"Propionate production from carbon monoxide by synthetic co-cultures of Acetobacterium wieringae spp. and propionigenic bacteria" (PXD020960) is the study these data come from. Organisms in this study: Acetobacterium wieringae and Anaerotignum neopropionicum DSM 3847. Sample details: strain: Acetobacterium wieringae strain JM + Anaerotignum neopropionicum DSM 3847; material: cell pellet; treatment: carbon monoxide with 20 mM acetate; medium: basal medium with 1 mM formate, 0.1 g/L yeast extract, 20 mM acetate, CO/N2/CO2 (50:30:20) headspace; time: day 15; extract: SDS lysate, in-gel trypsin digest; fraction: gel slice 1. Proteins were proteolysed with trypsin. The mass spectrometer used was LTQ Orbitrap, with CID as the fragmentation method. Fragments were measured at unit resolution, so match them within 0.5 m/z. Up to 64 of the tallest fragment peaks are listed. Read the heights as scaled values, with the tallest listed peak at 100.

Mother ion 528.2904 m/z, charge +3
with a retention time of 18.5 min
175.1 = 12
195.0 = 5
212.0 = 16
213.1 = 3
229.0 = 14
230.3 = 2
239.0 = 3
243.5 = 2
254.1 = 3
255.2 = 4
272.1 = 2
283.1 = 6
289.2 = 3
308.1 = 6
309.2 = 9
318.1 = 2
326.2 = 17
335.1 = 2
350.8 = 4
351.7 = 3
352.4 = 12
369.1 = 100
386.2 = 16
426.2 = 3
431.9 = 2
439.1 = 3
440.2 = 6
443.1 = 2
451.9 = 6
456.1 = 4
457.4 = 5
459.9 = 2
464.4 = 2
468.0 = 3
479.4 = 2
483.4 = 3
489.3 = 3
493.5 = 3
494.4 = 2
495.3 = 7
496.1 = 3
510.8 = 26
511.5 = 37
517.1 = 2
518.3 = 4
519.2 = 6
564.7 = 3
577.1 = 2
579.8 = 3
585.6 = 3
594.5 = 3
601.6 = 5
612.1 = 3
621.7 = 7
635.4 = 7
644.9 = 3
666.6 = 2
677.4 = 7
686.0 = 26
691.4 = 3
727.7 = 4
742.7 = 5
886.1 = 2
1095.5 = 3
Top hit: VLEINKNHPVYEK, probability 0.98
Chemical formula: C72H115N19O21; Mass error: -1.3 ppm; From protein: Chaperone protein HtpG (htpG, A0A1F2PP15); Protein positions: 574-586; Protein's organism: Acetobacterium wieringae; Neutral mass: 1581.849 Da; Stretches of unproven order: V1-L2, E3-H8, P9-V10, Y11-K13
Peak assignments: y3+ (439.1); y5+ (635.4); y11++ (686.0)